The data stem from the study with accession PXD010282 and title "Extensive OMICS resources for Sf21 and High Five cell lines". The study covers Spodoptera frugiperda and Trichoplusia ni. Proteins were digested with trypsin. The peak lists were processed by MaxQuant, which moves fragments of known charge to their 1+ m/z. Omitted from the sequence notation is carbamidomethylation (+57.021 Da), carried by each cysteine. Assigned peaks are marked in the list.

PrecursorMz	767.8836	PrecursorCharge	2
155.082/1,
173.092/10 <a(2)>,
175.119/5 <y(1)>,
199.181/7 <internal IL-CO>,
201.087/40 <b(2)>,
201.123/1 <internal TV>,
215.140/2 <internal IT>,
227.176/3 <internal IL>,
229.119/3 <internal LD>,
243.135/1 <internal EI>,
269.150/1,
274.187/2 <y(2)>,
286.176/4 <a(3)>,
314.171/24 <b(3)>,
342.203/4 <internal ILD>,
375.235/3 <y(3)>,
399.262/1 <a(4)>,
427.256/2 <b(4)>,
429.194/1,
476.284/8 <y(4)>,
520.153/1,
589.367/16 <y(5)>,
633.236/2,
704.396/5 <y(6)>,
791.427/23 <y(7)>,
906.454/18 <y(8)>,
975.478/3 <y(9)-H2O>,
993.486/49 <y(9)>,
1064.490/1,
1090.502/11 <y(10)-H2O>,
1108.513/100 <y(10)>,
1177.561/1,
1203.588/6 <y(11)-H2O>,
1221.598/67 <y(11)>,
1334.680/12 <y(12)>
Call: AEILDSDSDITTVR
Estimated confidence: 99%
PTMs: none
Calculated mass: 1533.7522 Da
Bonds covered: 12 of 13
Taxon: Trichoplusia ni
Neutral mass: 1533.753 Da